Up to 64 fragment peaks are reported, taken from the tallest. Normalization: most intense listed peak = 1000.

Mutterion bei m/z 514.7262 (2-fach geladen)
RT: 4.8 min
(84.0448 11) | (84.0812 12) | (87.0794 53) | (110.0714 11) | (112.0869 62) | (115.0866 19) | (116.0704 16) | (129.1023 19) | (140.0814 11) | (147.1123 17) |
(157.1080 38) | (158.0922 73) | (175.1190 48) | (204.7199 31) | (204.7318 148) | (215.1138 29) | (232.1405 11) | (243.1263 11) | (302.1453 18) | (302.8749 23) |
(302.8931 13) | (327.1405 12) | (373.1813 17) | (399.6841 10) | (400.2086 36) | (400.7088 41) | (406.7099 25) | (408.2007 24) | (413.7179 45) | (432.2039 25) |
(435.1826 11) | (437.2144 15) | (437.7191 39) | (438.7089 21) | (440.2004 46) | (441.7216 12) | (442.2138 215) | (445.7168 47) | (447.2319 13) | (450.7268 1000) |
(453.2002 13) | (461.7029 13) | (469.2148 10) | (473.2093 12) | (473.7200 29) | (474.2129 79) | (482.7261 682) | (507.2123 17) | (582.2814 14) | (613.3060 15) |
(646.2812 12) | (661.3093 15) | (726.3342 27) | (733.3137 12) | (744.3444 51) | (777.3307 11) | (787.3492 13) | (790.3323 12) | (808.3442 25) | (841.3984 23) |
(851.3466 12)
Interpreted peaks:
  84.0448 Q-NH3 immonium
  112.0869 R-NH3 immonium
  157.1080 y1-H2O
  158.0922 y1-NH3
  175.1190 y1
  215.1138 y2-NH3
  232.1405 y2
  302.1453 y3-NH3
  435.1826 b3
  447.2319 y4
  482.7261 prec-CH4SO^2
  646.2812 b5-CH4SO
  733.3137 b6-CH4SO
  790.3323 b7-CH4SO
  808.3442 y7-CH4SO
ID: RMM(ox)M(ox)QSGR
Probability correct: 55%
Alternative assignments: RM(ox)MM(ox)QSGR, 35%

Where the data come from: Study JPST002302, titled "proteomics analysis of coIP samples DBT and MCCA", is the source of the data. The sample under study is from Mus musculus. Sample details: genotype: wild type; treatment: IgG control pull-down. The peptides result from digestion with trypsin. The measurements used Q Exactive as the mass spectrometer and HCD for fragmentation.